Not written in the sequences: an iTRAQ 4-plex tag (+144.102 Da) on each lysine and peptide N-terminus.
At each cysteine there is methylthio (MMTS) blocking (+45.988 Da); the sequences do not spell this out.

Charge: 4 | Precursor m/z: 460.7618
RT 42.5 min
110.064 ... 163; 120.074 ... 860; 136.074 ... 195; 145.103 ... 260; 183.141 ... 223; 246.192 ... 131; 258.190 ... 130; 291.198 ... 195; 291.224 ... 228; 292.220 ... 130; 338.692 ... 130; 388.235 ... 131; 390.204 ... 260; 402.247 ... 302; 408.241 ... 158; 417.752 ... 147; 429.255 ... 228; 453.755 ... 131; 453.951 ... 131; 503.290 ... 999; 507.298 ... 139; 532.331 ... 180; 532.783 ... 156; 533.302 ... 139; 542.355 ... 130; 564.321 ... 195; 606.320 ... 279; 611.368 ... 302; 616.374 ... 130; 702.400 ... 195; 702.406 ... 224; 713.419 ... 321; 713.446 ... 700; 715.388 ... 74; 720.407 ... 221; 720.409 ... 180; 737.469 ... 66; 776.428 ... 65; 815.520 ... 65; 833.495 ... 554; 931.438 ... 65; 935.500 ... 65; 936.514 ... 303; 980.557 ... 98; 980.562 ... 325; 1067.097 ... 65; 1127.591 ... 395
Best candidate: KDSTIFM[Oxidation]PILSQR (very strong)
Modified residues: oxidation on M7
Elemental formula: C76[13C]6H138N20[15N]2O23S
Theoretical neutral mass: 1839.0168 Da
Error: +0.7 ppm
Explained intensity: 34%
Backbone bonds with an ion: 8 of 12
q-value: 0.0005
Order taken from the database: K1-D2, S3-T4, S11-R13
Fragment assignments: 390.204: y3 | 408.241: b5-H2O 2+ | 503.290: y4 | 532.331: b2 | 616.374: y5 | 702.400: b4-H2O | 713.419: y6 | 720.409: b4 | 833.495: b5 | 980.562: b6 | 1127.591: b7

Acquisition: Species of origin: Arabidopsis thaliana. Experimental condition: material: root; fraction: SCX fraction 48. Enzyme used for proteolysis: trypsin. Recorded on TripleTOF 5600.